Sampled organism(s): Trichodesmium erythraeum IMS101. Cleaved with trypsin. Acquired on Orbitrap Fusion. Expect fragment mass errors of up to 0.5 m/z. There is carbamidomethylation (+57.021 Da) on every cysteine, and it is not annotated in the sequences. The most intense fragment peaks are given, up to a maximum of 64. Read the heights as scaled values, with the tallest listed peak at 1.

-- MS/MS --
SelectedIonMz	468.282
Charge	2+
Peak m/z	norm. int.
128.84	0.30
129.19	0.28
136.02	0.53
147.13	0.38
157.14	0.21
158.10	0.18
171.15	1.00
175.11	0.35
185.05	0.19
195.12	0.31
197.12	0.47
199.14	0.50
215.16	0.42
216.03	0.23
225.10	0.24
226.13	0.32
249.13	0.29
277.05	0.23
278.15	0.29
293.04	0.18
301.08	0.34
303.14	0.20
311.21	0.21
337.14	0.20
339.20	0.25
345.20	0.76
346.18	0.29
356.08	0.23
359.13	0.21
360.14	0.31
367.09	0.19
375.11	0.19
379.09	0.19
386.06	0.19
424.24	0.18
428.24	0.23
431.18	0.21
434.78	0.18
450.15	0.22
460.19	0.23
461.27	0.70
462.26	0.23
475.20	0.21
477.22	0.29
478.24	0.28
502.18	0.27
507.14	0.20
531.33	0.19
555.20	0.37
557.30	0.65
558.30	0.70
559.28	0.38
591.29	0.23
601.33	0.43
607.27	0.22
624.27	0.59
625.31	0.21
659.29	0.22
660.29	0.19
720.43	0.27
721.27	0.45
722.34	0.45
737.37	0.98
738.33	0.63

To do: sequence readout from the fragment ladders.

For precursor m/z 468.282 and charge 2+: neutral mass 934.549 Da.

The y ladder begins at 19.018 (water plus a proton) and is read from the C-terminus:
y1 147.13: +128.11 = K/Q
y? 303.14: +156.01 = a gap that fits R, or G + V (order open)
y? 360.14: +57.00 = G
y? 461.27: +101.13 = T
y? 624.27: +163.00 = Y
y? 737.37: +113.10 = L/I
Beyond the last y ion, up to the whole peptide (MH+): 198.19 = a gap that fits P + T, or V + V (order open)

Series: b; read from: N-terminus; start: a proton (1.007):
b2 199.14: +198.13 = a gap that fits P + T, or V + V (order open)
b4 475.20: +276.06 = a gap that fits E + F, or E + M(+15.99), or L/I + Y (order open)

So far the sequence reads {198.13}LYTG{156.01}(K/Q), with masses in place of the unread parts. Each L may be isoleucine.

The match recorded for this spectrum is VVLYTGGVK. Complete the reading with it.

VV accounts for the 198.13 gap (calc. 198.137).
GV accounts for the 156.01 gap (calc. 156.090).
Its calculated mass is 934.549 Da, and the precursor gives 934.549.

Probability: 99%
Fragment assignments: 147.13: y1, 303.14: y3, 360.14: y4, 461.27: y5, 624.27: y6, 737.37: y7, 199.14: b2, 475.20: b4, 607.27: y6-17, 558.30: b5-18, 171.15: a2, 136.02: immonium Y, 462.26: y5 M+1, 625.31: y6 M+1